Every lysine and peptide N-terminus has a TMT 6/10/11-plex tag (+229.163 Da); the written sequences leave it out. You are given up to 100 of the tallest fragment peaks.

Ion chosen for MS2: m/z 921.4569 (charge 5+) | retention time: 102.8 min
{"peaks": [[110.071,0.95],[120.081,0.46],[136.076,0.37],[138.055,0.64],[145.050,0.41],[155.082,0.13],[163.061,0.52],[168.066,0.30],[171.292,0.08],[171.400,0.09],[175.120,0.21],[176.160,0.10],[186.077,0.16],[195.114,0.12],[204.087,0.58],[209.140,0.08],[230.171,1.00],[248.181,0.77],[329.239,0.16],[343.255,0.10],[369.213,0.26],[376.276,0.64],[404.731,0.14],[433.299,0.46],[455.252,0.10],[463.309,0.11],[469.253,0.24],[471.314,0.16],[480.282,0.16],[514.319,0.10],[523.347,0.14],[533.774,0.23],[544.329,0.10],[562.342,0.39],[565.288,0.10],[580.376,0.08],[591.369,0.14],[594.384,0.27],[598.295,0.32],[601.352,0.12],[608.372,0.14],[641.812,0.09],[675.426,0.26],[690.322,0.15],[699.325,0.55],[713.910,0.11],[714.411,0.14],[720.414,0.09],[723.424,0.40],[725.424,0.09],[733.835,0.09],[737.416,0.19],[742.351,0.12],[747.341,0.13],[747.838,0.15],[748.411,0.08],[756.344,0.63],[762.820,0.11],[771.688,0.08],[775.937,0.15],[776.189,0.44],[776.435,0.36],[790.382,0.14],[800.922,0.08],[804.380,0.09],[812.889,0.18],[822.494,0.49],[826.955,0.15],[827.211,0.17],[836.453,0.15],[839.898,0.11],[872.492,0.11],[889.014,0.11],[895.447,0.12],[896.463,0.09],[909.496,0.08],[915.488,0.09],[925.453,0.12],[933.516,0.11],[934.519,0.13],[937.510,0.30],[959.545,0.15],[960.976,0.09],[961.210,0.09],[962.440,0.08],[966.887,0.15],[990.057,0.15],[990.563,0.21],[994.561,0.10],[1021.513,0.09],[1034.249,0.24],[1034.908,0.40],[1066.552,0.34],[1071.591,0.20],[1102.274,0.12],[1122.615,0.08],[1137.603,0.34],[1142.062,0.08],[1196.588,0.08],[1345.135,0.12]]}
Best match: no confident match
Precursor neutral mass: 4602.248 Da

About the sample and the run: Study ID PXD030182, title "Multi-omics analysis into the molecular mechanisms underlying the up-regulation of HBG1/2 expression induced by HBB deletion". This sample is of Homo sapiens origin. The study asks how homozygous knockout of HBB in the human erythroid progenitor cell line HUDEP2 leads to up-regulation of HBG1/2 (fetal globin). Wild-type and HBB-knockout cells (three biological replicates each) were compared by ATAC-seq, RNA-seq, TMT-labelled proteomics and TiO2-enriched phosphoproteomics. Experimental condition: strain: HUDEP2; material: cells; mixed conditions: wild type and HBB knockout. The protein sample was treated with trypsin for digestion. Setup: LTQ Orbitrap, HCD.